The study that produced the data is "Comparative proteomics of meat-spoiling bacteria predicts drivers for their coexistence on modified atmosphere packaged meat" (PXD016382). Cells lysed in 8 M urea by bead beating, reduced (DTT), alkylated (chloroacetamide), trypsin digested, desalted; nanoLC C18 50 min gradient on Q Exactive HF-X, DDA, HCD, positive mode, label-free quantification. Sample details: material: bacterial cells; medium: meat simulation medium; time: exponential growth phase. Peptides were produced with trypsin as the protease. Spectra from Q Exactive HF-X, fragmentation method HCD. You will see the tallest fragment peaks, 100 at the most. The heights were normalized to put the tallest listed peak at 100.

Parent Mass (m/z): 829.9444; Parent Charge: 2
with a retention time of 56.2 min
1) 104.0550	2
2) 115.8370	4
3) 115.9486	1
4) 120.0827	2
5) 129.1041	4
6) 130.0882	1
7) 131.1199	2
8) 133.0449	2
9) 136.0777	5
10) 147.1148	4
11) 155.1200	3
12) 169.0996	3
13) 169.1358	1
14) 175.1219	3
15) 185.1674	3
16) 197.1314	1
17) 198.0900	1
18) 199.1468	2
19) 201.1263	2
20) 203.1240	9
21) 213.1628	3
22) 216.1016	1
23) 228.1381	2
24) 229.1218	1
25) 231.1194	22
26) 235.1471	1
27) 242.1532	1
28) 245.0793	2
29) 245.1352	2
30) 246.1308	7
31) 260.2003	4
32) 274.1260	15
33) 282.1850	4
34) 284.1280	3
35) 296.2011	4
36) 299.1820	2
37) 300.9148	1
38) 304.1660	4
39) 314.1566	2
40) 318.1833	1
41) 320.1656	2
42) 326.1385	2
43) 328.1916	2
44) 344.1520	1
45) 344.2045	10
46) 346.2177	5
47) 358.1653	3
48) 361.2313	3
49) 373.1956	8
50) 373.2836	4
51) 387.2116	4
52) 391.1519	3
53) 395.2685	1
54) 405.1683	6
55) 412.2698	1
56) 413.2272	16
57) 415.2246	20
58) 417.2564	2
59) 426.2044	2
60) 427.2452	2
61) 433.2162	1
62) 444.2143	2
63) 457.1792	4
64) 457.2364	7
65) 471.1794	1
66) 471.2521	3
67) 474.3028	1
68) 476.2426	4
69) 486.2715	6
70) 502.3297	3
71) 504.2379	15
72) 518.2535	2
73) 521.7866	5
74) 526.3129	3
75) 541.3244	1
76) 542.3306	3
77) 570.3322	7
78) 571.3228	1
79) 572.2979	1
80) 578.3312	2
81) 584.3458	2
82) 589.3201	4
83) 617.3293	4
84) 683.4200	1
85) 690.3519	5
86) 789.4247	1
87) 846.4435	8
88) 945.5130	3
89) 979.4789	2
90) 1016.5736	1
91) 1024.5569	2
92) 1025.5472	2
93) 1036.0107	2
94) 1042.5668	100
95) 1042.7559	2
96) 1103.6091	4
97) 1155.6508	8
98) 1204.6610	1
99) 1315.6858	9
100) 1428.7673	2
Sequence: VMIC(cam)IPVGVTGVEER
Confidence in the match: 0.99
PTMs: carbamidomethylation on C4
Elemental formula: C71H123N19O22S2
Calculated mass: 1657.8531 Da
Protein match: Cell shape-determining protein MreB (mreB, A0A1D2KDI7)
Residues: 101-115
Observed mass: 1657.874 Da
Peptide ends: one end was not made by the enzyme
Order not fixed by the main ion series: V1-M2, T10-E13
Explained peaks: 175.1219 (y1); 304.1660 (y2); 690.3519 (y6); 789.4247 (y7); 846.4435 (y8); 945.5130 (y9); 1042.5668 (y10); 521.7866 (y10^2); 1155.6508 (y11); 578.3312 (y11^2); 1315.6858 (y12); 1428.7673 (y13); 231.1194 (b2); 344.2045 (b3); 504.2379 (b4); 617.3293 (b5); 1024.5569 (y10-H2O); 1025.5472 (y10-NH3); 203.1240 (a2); 476.2426 (a4); 169.1358 (int. PV-CO); 197.1314 (int. PV); 201.1263 (int. VT); 229.1218 (int. VE); 245.1352 (int. MI); 246.1308 (int. IC(cam)-CO); 274.1260 (int. IC(cam)); 358.1653 (int. VEE); 387.2116 (int. IC(cam)I); 405.1683 (int. MIC(cam)); 518.2535 (int. MIC(cam)I); 104.0550 (imm. M); 133.0449 (imm. C(cam))